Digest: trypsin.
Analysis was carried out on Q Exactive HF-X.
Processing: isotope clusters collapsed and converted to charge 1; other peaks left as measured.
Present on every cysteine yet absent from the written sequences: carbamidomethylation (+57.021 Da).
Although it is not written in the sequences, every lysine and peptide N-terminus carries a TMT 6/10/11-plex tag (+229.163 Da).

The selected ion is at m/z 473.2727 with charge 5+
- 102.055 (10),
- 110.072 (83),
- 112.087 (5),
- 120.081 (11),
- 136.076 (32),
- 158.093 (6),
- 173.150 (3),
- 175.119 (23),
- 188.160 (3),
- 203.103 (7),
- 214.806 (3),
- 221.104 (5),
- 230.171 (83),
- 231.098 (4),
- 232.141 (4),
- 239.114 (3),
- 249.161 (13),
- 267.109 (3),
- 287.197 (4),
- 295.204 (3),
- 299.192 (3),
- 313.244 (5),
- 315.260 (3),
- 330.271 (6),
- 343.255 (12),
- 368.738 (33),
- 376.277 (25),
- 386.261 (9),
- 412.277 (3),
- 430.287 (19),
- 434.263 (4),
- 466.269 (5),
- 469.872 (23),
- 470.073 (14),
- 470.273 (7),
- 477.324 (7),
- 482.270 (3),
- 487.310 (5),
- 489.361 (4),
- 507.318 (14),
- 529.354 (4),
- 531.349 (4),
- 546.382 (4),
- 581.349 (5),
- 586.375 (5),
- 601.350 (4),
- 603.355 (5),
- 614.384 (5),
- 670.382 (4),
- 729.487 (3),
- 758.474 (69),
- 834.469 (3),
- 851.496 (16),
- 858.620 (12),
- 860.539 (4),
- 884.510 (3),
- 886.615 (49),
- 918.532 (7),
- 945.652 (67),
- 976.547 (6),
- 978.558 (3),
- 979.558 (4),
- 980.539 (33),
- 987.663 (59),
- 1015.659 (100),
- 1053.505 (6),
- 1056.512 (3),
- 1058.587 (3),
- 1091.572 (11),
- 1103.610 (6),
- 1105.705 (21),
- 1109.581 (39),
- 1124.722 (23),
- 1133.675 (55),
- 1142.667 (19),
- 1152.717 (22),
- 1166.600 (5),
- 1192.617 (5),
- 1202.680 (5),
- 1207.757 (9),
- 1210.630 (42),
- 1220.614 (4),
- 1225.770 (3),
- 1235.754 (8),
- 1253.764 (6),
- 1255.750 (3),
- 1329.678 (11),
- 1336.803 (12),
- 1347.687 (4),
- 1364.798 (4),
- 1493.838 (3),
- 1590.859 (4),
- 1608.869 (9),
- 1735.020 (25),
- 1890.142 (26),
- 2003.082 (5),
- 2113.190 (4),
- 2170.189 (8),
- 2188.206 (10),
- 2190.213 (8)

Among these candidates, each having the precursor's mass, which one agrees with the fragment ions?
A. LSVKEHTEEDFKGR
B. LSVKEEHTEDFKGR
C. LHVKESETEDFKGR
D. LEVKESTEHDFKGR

The answer is A. Matched ions (b and y): 16 for A, 13 for B, 10 for C and 7 for D.

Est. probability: 99%
Peak identities:
m/z 175.119: y1
m/z 232.141: y2
m/z 295.204: y3++
m/z 368.738: y4++
m/z 851.496: y5
m/z 980.539: y6
m/z 1109.581: y7
m/z 1210.630: y8
m/z 1347.687: y9
m/z 343.255: b1
m/z 430.287: b2
m/z 529.354: b3
m/z 886.615: b4
m/z 1015.659: b5
m/z 1152.717: b6
m/z 1253.764: b7
m/z 158.093: y1-NH3
m/z 834.469: y5-NH3
m/z 1091.572: y7-H2O
m/z 1192.617: y8-H2O
m/z 1329.678: y9-H2O
m/z 2003.082: y13-NH3
m/z 412.277: b2-H2O
m/z 1235.754: b7-H2O
m/z 1364.798: b8-H2O
m/z 1493.838: b9-H2O
m/z 1608.869: b10-H2O
m/z 2113.190: b12-H2O
m/z 315.260: a1
m/z 858.620: a4
m/z 987.663: a5
m/z 1124.722: a6
m/z 1225.770: a7
m/z 469.872: precursor-NH3^5
m/z 203.103: internal TE-CO
m/z 221.104: internal HT-H2O
m/z 231.098: internal TE
m/z 239.114: internal HT
m/z 267.109: internal EH
m/z 487.310: internal KE
m/z 586.375: internal VKE
m/z 102.055: immonium E
m/z 110.072: immonium H
m/z 112.087: immonium R-NH3
m/z 120.081: immonium F
m/z 230.171: cleaved tag
m/z 470.073: precursor-NH3^5 13C
m/z 470.273: precursor-NH3^5 13C2